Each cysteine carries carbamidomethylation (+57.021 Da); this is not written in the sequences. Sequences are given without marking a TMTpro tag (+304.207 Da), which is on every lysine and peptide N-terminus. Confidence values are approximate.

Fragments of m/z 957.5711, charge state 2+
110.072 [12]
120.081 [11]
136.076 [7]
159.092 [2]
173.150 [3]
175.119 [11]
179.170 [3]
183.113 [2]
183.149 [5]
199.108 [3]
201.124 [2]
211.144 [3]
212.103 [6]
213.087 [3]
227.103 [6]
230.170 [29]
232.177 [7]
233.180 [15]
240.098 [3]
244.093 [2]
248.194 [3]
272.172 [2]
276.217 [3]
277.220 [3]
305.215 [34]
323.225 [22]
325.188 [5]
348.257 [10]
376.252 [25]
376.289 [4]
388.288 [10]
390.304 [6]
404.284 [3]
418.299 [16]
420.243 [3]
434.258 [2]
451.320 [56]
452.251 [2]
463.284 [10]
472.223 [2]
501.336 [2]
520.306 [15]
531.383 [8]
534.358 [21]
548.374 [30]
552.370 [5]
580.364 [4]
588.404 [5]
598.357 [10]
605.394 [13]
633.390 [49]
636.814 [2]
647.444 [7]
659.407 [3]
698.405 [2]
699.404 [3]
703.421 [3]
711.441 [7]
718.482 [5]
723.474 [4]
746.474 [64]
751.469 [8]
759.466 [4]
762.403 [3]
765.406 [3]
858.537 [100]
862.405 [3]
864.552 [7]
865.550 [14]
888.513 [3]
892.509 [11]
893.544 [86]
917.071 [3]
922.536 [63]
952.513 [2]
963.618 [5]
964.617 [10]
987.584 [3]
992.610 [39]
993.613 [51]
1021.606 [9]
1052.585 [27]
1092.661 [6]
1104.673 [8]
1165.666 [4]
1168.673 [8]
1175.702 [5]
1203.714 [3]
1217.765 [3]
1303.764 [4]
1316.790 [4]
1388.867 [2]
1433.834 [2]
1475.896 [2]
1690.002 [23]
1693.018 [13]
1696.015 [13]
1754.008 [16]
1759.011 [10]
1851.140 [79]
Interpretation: ASGLLFVPNIM[Oxidation]K (confidence 99%)
Mods: oxidation on M11
Explained intensity: 54%
Bond coverage: 10 of 11
From protein: LOW QUALITY PROTEIN: endonuclease G, mitochondrial (ENDOG, A0A9F5N2K2)
Location: 237-248
Taxon: Python bivittatus
Precursor neutral mass: 1913.128 Da
Stretches of unproven order: P8-N9
Identified fragments: y5-CH4SO+ 858.537, b6+ 893.544, b5+ 746.474, y5+ 922.536, y1+ 451.320, b4+ 633.390, b7+ 992.610, tag ion 305.215, b1+ 376.252, y2-CH4SO+ 534.358, b3+ 520.306, a6+ 865.550, a4+ 605.394, imm(F) 120.081, b2+ 463.284, a7+ 964.617, a1+ 348.257, y2+ 598.357, y6+ 1021.606, y7+ 1168.673, y7-CH4SO+ 1104.673, y3+ 711.441, y3-CH4SO+ 647.444, a5+ 718.482, internal PNI 325.188, b10+ 1316.790, b9+ 1203.714, y8-CH4SO+ 1217.765, internal PNIM[Oxidation] 472.223

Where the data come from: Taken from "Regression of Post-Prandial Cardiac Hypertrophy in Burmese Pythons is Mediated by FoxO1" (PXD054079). Material from Python bivittatus was analysed. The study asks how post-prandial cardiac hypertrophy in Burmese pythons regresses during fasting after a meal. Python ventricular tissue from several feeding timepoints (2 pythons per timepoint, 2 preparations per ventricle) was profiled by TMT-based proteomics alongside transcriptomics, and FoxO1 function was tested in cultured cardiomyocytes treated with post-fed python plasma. The digesting enzyme was trypsin. Instrument = Q Exactive HF-X. Note that fragments of known charge are reported as if singly charged.